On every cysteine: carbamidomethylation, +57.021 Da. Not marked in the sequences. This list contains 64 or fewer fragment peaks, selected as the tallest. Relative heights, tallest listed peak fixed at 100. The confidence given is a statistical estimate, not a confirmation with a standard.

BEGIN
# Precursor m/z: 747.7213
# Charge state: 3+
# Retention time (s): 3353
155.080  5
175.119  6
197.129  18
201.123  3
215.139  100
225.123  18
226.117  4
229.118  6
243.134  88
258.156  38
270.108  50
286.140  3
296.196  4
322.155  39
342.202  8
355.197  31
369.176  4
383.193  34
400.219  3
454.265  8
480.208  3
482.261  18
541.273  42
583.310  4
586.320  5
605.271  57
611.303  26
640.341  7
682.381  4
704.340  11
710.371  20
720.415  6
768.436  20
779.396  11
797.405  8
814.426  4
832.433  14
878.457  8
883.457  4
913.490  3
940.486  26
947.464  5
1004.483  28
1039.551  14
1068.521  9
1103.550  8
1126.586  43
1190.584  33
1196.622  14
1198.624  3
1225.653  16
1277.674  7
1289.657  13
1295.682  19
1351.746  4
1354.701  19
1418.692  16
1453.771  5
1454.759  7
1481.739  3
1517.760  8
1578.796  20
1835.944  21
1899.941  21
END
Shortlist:
1. ELVPGDIVEVSVGDKVPADM(ox)R [very strong, 99%]
Molecular formula: C96H161N25O34S; Precursor error: +2.8 ppm; Cleavages seen: 15 of 20; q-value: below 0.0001; Neutral mass: 2240.142 Da
Peak assignments: a2 (215.139); b2 (243.134); y5 (605.271); internal-PGD (270.108); y11-CH4SO (1126.586); y5-CH4SO (541.273); y2 (322.155); y2-CH4SO (258.156); internal-PGDI (383.193); y11 (1190.584); y9 (1004.483); y9-CH4SO (940.486); b6 (611.303); y18-CH4SO (1835.944); y18 (1899.941); y7-CH4SO (768.436); y13-CH4SO (1354.701); internal-VP (197.129); internal-PGDIV (482.261); b2-H2O (225.123); y13 (1418.692); y12-CH4SO (1225.653); y10-CH4SO (1039.551); y7 (832.433); y12 (1289.657); y6 (704.340); b3 (342.202); y14 (1517.760); y10 (1103.550); y6-CH4SO (640.341); y1 (175.119); internal-DI (229.118); y8 (947.464); y14-CH4SO (1453.771); internal-PG (155.080); internal-VPGD (369.176); a6 (583.310); y7-H2O (814.426); y8-CH4SO (883.457); internal-DI-CO (201.123); internal-VGDK (400.219); internal-GDI (286.140)

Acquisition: The sample was obtained from Schistosoma mansoni. Sample details: material: esophageal fragment; time: adult, 45 days after mouse infection. The proteins were cleaved with trypsin.